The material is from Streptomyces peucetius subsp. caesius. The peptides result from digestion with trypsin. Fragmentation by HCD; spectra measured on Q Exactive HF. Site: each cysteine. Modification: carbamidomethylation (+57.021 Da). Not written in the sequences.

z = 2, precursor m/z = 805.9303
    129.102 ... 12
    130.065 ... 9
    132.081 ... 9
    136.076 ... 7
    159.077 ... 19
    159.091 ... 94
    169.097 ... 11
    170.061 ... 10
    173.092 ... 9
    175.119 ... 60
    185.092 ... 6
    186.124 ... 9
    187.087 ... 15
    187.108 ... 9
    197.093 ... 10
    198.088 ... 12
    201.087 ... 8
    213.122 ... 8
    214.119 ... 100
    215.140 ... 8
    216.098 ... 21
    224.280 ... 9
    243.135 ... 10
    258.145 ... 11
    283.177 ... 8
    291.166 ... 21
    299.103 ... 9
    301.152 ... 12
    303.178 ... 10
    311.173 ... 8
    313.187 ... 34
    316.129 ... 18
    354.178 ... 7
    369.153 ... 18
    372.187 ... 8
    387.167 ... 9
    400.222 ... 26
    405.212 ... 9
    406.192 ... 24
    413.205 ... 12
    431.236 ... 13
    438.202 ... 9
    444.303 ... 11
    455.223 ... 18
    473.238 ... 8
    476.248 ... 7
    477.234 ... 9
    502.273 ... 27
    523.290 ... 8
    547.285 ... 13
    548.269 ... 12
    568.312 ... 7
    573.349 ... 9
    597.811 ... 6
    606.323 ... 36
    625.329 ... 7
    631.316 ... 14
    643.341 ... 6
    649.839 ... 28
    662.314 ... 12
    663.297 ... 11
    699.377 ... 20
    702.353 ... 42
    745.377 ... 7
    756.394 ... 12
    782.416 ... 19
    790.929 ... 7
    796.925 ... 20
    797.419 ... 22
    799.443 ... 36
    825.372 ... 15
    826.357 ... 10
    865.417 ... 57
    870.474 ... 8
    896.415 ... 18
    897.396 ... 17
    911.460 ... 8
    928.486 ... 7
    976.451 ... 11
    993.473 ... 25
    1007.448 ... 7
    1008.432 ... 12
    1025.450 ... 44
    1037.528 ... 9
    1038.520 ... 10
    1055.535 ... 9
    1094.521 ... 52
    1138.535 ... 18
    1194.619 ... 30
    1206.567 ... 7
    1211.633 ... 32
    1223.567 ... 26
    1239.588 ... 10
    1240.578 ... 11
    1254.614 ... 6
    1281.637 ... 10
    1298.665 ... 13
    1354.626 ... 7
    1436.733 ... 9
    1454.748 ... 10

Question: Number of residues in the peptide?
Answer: Peptide length = 14 residues.

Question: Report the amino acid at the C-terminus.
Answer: That is arginine (R).

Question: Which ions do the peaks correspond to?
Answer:
m/z 175.119: y1
m/z 444.303: y3
m/z 573.349: y4
m/z 799.443: y6
m/z 928.486: y7
m/z 1211.633: y10
m/z 606.323: y10++
m/z 1298.665: y11
m/z 649.839: y11++
m/z 699.377: y12++
m/z 756.394: y13++
m/z 214.119: b2
m/z 313.187: b3
m/z 400.222: b4
m/z 1038.520: b10
m/z 1436.733: b13
m/z 782.416: y6-NH3
m/z 911.460: y7-NH3
m/z 1194.619: y10-NH3
m/z 597.811: y10-NH3++
m/z 1281.637: y11-NH3
m/z 197.093: b2-NH3
m/z 186.124: a2
m/z 796.925: parent-H2O++
m/z 797.419: parent-NH3++
m/z 301.152: internal-NVS
m/z 413.205: internal-PSVE
m/z 625.329: internal-PEELR

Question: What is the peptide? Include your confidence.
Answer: VNVSPSVEPEELRR (prob. 0.99)
Probable co-eluting peptide: EAWETQYAEAQQR, 2+, precursor 805.37. Ions: b2 201.087, y2 303.178, b3 387.167, y3 431.236, y4 502.273, y5 631.316, y6 702.353, y7 865.417, y8 993.473, y9 1094.521, y10 1223.567